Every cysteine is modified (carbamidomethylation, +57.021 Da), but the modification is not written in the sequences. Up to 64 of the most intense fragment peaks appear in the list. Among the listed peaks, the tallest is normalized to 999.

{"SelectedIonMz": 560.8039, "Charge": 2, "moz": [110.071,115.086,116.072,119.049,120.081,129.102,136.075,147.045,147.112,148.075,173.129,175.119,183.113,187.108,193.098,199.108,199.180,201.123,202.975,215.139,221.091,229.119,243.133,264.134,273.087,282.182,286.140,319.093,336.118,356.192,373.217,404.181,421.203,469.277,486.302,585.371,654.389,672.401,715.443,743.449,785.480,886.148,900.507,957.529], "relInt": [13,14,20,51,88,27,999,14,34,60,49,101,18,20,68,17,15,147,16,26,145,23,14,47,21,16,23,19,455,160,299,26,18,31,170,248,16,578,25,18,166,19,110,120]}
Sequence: YGDLSVIPTR
Match confidence: 0.99
Modified residues: none; Precursor mass error: +0.7 ppm; Explained intensity: 87%; Backbone bonds with an ion: 8 of 9; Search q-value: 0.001; Order not fixed by the main ion series: P8-T9
Assignments: {"175.119": "y1", "373.217": "y3", "486.302": "y4", "585.371": "y5", "672.401": "y6", "785.480": "y7", "900.507": "y8", "957.529": "y9", "221.091": "b2", "336.118": "b3", "356.192": "y3-NH3", "469.277": "y4-NH3", "654.389": "y6-H2O", "193.098": "a2", "173.129": "int. LS-CO", "183.113": "int. LS-H2O", "187.108": "int. SV", "199.108": "int. PT", "201.123": "int. LS", "229.119": "int. DL", "286.140": "int. GDL", "136.075": "immonium Y"}

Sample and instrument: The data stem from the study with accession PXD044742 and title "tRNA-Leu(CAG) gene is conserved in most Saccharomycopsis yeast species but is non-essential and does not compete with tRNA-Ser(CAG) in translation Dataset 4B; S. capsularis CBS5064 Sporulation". Origin (species): Saccharomycopsis capsularis. Experimental condition: strain: CBS 5064; material: cells; treatment: sporulation conditions; medium: YM agar; time: 24 days at 25 °C. The digesting enzyme was trypsin. Spectrometer: Q Exactive. Peaks come from MaxQuant's processed lists, in which most multiply charged fragments are given as 1+.